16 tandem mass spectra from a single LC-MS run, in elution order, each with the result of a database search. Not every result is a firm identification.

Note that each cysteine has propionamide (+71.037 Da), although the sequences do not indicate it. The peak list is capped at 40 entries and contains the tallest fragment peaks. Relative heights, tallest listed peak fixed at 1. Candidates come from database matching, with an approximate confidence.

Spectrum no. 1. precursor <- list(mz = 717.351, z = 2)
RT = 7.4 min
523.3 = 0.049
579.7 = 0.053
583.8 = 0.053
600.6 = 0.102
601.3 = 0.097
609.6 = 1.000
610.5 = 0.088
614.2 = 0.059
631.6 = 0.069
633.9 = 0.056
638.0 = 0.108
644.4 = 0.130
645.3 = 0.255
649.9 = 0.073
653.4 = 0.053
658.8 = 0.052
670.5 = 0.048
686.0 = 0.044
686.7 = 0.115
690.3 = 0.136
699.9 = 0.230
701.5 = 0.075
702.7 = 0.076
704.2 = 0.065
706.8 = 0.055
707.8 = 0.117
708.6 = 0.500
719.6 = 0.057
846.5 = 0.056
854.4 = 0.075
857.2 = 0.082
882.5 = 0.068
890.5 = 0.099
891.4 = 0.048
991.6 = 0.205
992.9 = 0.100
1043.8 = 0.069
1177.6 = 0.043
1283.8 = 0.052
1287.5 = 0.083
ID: SGAPETADKENSVK picked at isotope +1
Confidence in the match: 98%
Explained intensity: 45%
Backbone bonds with an ion: 6 of 13
Marked peaks: 704.2: y6 | 890.5: y8 | 991.6: y9 | 609.6: y11(2+) | 614.2: b7 | 857.2: b9 | 707.8: parent-H2O(2+) | 708.6: parent-NH3(2+) | 891.4: y8 isotope

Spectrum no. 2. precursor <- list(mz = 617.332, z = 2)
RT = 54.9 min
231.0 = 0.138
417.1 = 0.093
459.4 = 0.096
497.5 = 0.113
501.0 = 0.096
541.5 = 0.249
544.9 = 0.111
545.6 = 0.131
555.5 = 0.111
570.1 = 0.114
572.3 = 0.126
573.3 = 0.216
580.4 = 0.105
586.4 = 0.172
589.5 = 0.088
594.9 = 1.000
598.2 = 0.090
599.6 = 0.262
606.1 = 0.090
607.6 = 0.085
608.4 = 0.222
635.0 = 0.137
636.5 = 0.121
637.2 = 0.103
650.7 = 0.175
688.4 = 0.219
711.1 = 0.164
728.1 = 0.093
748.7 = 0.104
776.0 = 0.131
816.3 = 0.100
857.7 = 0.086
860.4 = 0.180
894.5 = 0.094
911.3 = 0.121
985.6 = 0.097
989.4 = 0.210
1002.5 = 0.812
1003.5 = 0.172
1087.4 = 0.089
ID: MVADGATVLVEK picked at isotope +1
Confidence in the match: 35%
Next best: anything else 65%
Marked peaks: 688.4: y6 | 816.3: y8 | 1002.5: y10 | 231.0: b2 | 417.1: b4 | 985.6: y10-NH3 | 607.6: parent-H2O(2+) | 1003.5: y10 isotope

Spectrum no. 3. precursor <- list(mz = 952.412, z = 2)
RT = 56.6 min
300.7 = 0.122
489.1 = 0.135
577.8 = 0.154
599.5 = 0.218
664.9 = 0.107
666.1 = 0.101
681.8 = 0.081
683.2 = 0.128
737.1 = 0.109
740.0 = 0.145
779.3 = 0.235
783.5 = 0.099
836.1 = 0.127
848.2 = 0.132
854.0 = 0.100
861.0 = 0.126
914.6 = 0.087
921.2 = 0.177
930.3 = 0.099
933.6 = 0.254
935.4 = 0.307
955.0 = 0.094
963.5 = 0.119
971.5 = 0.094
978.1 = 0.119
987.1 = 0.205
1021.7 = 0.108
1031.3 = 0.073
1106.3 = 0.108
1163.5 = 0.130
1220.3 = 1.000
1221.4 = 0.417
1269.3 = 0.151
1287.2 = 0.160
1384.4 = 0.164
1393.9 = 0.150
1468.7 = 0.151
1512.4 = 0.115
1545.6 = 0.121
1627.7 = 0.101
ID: CTDEYGGGVSTYYTTSK picked at isotope +1
Confidence in the match: 90%
Explained intensity: 44%
Backbone bonds with an ion: 5 of 16
Marked peaks: 1106.3: y10 | 1163.5: y11 | 1220.3: y12 | 1512.4: y14 | 1627.7: y15 | 683.2: b5 | 740.0: b6 | 1031.3: y9-H2O | 779.3: b7-H2O | 836.1: b8-H2O | 935.4: b9-H2O | 1221.4: y12 isotope

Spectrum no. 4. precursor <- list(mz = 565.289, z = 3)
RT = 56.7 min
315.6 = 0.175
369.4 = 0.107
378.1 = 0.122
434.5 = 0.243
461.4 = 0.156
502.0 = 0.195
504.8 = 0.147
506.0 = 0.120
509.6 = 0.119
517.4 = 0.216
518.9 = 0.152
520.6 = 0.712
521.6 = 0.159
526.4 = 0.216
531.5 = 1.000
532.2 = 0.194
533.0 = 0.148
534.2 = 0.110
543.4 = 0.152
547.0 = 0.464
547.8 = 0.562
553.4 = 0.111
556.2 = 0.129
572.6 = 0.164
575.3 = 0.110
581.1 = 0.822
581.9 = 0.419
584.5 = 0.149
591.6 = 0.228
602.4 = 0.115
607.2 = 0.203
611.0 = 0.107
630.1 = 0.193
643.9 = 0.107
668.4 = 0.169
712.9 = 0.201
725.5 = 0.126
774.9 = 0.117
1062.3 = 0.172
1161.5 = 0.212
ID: DKQIVEDYAVPTSAR picked at isotope +2
Confidence in the match: 60%
Next best: anything else 40%
Marked peaks: 315.6: y6(2+) | 526.4: y14(3+) | 1062.3: b9 | 532.2: b9(2+) | 1161.5: b10 | 581.1: b10(2+) | 556.2: a5 | 630.1: y6 or b11(2+)

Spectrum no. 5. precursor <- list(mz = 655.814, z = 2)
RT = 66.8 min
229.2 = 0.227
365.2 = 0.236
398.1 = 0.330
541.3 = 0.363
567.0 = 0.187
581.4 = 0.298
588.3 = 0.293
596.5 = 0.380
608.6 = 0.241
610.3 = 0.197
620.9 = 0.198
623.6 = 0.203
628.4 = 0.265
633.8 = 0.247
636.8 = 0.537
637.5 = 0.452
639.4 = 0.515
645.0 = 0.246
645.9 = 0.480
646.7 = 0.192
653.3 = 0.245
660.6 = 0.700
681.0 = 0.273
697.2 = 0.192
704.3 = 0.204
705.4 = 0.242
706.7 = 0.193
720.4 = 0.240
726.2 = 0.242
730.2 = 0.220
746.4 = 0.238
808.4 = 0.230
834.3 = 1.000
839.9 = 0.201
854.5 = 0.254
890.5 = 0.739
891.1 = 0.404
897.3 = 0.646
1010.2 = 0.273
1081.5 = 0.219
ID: EVALGNMDAAYR picked at isotope +1
Confidence in the match: 80%
Next best: anything else 20%
Marked peaks: 726.2: y6 | 897.3: y8 | 1010.2: y9 | 1081.5: y10 | 541.3: y10(2+) | 229.2: b2 | 697.2: b7-H2O | 645.9: parent-H2O(2+)

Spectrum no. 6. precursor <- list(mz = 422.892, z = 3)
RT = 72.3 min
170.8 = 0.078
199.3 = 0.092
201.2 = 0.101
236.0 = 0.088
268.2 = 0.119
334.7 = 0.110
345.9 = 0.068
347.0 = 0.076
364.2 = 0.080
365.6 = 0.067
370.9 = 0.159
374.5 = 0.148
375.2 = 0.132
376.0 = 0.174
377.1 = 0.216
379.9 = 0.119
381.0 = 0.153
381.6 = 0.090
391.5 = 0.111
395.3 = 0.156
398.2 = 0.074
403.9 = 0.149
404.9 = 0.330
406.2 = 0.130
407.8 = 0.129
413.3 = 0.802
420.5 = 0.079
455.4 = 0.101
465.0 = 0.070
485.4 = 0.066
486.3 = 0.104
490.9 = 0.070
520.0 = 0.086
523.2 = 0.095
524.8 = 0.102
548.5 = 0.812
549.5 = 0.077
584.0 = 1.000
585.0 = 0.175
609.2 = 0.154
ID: unassigned

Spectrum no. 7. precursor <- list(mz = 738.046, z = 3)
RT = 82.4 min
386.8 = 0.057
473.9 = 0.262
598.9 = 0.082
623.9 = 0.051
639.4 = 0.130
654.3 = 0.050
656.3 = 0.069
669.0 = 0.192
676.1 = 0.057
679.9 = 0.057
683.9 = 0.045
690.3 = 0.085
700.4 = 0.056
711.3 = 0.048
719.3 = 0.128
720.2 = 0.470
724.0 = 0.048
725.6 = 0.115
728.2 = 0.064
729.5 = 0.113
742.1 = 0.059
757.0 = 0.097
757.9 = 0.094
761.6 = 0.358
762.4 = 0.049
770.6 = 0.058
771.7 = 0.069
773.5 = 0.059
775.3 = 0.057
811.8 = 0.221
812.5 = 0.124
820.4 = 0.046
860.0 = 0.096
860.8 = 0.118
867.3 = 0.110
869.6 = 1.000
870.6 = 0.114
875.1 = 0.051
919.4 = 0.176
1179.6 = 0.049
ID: GMDAVDTGQPIMVPVGKPSVGR picked at isotope +1
Confidence in the match: 85%
Next best: anything else 15%
Explained intensity: 44%
Backbone bonds with an ion: 6 of 21
Marked peaks: 700.4: y7 | 669.0: y13(2+) | 761.6: y15(2+) | 811.8: y16(2+) | 869.6: y17(2+) | 919.4: y18(2+) | 690.3: b7 | 724.0: y14-H2O(2+) | 719.3: a8

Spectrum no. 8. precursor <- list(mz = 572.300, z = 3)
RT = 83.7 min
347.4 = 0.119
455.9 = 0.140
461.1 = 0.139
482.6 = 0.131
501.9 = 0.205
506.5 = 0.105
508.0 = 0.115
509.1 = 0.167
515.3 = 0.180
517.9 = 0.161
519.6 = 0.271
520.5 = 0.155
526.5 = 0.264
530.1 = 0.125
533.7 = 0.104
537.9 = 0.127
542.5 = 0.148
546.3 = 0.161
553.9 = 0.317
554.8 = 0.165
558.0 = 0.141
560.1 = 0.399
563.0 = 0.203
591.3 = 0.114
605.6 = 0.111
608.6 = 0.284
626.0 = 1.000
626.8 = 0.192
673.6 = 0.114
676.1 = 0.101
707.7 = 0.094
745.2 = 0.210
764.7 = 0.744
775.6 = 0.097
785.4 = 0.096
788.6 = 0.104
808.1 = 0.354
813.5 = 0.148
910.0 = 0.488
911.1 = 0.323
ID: VSNYIVKPFTADTMK picked at isotope +1
Confidence in the match: 95%
Explained intensity: 32%
Backbone bonds with an ion: 7 of 14
Marked peaks: 813.5: y7 | 455.9: y8(2+) | 519.6: y9(2+) | 626.0: y11(2+) | 707.7: y12(2+) | 764.7: y13(2+) | 808.1: y14(2+)

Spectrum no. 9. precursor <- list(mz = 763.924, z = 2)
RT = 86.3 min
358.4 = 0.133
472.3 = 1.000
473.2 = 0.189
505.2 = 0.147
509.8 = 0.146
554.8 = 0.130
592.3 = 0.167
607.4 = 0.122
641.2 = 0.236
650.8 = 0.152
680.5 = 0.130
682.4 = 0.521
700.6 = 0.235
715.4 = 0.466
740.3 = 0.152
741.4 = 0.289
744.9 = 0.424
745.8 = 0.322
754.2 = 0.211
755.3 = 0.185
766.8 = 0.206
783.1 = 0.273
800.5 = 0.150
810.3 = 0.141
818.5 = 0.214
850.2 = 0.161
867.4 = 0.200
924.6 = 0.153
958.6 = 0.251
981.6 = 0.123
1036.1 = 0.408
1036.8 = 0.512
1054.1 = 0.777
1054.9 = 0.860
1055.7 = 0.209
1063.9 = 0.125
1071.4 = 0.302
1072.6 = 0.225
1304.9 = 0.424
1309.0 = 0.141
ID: LLSMTIGQPIPNNK picked at isotope +1
Confidence in the match: 65%
Next best: anything else 35%
Marked peaks: 472.3: y4 | 682.4: y6 | 810.3: y7 | 867.4: y8 | 924.6: b9-NH3 | 641.2: b6-H2O or y12-H2O(2+) | 473.2: y4 isotope

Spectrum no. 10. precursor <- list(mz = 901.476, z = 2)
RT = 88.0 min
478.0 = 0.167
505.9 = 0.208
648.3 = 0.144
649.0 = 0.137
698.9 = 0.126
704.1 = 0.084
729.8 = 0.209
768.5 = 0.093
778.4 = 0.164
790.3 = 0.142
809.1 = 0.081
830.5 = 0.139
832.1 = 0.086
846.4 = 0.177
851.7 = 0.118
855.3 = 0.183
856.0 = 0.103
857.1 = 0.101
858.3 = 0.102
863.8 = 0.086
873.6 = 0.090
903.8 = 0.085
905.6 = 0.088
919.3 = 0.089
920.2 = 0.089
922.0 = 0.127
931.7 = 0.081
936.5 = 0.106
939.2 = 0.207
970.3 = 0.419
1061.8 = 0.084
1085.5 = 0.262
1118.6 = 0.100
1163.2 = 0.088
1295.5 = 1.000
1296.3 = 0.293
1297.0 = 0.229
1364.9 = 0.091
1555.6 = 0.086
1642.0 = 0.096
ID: IASAYPLDPEQQIEVK picked at isotope +1
Confidence in the match: 90%
Explained intensity: 43%
Backbone bonds with an ion: 6 of 15
Marked peaks: 970.3: y8 | 1085.5: y9 | 1295.5: y11 | 648.3: y11(2+) | 729.8: y12(2+) | 809.1: y14(2+) | 505.9: b5 | 1555.6: b14 | 855.3: y7-H2O | 478.0: a5

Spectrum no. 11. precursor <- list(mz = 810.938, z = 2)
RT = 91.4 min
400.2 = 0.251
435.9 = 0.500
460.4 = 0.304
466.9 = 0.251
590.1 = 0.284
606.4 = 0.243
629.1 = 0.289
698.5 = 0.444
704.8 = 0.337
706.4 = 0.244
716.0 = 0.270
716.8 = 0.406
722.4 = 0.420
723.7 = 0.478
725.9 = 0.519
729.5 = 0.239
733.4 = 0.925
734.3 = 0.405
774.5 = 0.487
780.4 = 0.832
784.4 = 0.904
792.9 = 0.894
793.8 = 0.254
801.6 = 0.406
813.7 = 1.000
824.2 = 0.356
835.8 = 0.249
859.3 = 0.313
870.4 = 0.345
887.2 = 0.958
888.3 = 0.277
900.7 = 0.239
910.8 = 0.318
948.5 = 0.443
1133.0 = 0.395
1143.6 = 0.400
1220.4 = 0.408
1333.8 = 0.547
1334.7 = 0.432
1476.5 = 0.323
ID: TGKIFSVPVGDGVMGR picked at isotope +1
Confidence in the match: 60%
Next best: anything else 40%
Marked peaks: 887.2: y9 | 1220.4: y12 | 1333.8: y13 | 400.2: b4 | 733.4: b7 | 629.1: b13(2+) | 716.0: b7-NH3 | 606.4: a6 | 801.6: parent-H2O(2+) | 734.3: b7 isotope | 888.3: y9 isotope | 1334.7: y13 isotope

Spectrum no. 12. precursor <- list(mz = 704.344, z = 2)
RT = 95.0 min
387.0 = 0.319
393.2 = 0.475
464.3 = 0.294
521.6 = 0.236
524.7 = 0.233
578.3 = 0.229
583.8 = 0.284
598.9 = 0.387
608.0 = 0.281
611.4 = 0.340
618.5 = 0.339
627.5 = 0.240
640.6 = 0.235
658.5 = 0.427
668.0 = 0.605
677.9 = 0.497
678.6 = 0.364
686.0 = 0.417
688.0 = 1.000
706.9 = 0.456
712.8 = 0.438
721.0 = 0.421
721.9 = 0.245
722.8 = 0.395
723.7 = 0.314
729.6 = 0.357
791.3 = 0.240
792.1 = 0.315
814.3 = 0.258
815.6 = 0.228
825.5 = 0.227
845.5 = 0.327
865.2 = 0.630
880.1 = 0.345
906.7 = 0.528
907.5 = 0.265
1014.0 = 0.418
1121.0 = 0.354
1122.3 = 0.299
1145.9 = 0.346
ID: ADVTNDIITAMDK picked at isotope +1
Confidence in the match: 95%
Explained intensity: 20%
Backbone bonds with an ion: 5 of 12
Marked peaks: 393.2: y3 | 464.3: y4 | 678.6: y6 | 906.7: y8 | 729.6: b7 | 1145.9: b11 | 825.5: b8-NH3 | 907.5: y8 isotope

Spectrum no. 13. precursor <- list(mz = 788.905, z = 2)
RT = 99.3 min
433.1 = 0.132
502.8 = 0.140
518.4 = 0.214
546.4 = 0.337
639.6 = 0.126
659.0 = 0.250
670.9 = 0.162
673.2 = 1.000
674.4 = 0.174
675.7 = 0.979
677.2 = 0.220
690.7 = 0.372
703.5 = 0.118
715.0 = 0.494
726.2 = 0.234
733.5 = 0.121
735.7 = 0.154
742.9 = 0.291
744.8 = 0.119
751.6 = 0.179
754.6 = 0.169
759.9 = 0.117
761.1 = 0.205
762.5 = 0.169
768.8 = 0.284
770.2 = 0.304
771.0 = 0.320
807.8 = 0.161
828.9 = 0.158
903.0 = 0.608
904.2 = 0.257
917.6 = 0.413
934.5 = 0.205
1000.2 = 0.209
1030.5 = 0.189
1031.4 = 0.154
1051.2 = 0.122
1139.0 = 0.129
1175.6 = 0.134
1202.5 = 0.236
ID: ILFGDLEDPNSTVR picked at isotope +1
Confidence in the match: 80%
Next best: anything else 20%
Marked peaks: 673.2: y6 | 917.6: y8 | 1030.5: y9 | 1202.5: y11 | 675.7: y12(2+) | 546.4: b5 | 659.0: b6 | 1031.4: y9 isotope

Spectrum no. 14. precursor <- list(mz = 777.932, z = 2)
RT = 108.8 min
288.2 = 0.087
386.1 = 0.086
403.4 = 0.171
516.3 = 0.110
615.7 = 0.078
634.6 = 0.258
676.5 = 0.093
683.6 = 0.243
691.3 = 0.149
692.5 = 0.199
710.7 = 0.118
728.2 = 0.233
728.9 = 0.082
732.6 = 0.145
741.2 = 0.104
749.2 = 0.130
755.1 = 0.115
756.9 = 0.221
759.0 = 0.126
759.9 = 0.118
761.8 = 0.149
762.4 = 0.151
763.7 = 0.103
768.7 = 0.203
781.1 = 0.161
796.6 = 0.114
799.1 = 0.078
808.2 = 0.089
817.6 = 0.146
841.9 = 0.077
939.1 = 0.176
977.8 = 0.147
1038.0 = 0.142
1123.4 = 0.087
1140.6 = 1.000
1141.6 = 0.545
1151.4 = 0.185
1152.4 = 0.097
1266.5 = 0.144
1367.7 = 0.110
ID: AVDQPTDVIVLDLR picked at isotope +1
Confidence in the match: 99%
Explained intensity: 49%
Backbone bonds with an ion: 8 of 13
Marked peaks: 288.2: y2 | 516.3: y4 | 728.2: y6 | 1140.6: y10 | 634.6: y11(2+) | 692.5: y12(2+) | 939.1: b9 | 1151.4: b11 | 1266.5: b12 | 808.2: b8-H2O | 386.1: a4 or y3-NH3 | 1123.4: y10-NH3 or a11 | 1141.6: y10 isotope | 1152.4: b11 isotope

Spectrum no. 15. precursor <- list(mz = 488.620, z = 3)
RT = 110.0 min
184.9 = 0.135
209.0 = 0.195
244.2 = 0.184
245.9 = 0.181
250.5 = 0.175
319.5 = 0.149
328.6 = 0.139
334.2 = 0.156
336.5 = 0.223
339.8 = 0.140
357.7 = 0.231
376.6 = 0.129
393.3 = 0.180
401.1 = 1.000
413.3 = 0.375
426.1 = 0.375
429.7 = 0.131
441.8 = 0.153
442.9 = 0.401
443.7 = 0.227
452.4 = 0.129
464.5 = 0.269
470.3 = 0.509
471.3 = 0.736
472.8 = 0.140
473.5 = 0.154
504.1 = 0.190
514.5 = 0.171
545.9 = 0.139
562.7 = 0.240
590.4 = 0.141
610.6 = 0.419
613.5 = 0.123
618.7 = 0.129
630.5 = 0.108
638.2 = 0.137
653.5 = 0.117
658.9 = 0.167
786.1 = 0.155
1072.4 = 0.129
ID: HVKSPEFPALLPK picked at isotope +1
Confidence in the match: 99%
Explained intensity: 27%
Backbone bonds with an ion: 6 of 12
Marked peaks: 244.2: y2 | 470.3: y4 | 393.3: y7(2+) | 442.9: y12(3+) | 339.8: b6(2+) | 413.3: b7(2+) | 610.6: b11(2+) | 658.9: b12(2+) | 452.4: b4 or y4-H2O

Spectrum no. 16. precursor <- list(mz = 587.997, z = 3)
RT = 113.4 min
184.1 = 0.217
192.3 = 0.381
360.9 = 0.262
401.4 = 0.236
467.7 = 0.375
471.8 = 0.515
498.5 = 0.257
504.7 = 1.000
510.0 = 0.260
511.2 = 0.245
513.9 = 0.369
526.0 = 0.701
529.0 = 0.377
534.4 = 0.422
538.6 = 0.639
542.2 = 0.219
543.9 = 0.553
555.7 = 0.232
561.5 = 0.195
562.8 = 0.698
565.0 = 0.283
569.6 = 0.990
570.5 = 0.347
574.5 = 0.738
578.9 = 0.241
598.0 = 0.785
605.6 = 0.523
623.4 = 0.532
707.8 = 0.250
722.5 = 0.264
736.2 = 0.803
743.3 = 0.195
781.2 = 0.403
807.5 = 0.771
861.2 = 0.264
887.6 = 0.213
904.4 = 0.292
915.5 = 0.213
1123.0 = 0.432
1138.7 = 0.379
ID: KPETAALQDALIYVTK picked at isotope +1
Confidence in the match: 90%
Explained intensity: 28%
Backbone bonds with an ion: 5 of 15
Marked peaks: 623.4: y5 | 736.2: y6 | 807.5: y7 | 526.0: y9(2+) | 1138.7: b11 | 569.6: b11(2+) | 707.8: b13(2+) | 904.4: y8-H2O

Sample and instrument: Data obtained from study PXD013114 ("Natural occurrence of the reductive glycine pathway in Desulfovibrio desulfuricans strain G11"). Material from Desulfovibrio falkowii was analysed. Recorded for this sample: strain: G11 (DSM 7057); material: cells; medium: heterotrophic (acetate/H2/CO2/sulphate); time: late exponential phase. Proteolysis was carried out with trypsin. Acquired on LTQ Orbitrap with CID. Expect fragment mass errors of up to 0.5 m/z.